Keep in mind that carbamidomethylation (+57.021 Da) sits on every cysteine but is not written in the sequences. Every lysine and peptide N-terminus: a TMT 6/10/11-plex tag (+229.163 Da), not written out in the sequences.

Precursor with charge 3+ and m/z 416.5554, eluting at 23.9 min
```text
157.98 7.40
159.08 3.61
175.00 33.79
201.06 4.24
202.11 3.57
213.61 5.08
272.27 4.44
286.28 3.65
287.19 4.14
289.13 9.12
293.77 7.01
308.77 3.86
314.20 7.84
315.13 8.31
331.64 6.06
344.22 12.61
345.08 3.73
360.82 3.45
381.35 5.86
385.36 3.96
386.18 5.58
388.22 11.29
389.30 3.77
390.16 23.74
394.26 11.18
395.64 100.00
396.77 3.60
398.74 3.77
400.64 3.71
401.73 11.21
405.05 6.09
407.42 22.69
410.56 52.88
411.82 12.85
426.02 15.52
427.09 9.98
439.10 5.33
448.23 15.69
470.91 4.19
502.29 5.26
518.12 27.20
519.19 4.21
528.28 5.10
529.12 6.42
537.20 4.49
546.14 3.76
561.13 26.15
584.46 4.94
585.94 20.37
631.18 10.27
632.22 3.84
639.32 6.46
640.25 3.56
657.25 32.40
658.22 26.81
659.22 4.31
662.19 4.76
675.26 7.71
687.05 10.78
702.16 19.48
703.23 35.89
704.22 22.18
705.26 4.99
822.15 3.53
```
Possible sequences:
1) FAITCHNR (prob. 99%)
Modified residues: only the fixed ones
Elemental formula: C51[13C]4H87N16[15N]O14S
Calculated mass: 1246.6444 Da
Precursor error: +0.0 ppm
Share of listed intensity explained: 29%
From protein: Junction-mediating and -regulatory protein (Jmy, Q9QXM1)
Residues: 42-49
Taxon: Mus musculus
Observed mass: 1246.644 Da
Residues whose order the peaks leave open: F1-A2
Assigned peaks:
175.00	y1
289.13	y2
426.02	y3
585.94	y4
687.05	y5
344.22	y5 2+
400.64	y6 2+
448.23	b2
561.13	b3
662.19	b4
822.15	b5
411.82	b5 2+
537.20	b7 2+
410.56	p-H2O 3+

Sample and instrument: Sampled organism(s): Mus musculus. The peptides come from proteins digested with trypsin. Fragmentation was carried out by CID. Fragment m/z values are accurate only to about 0.5.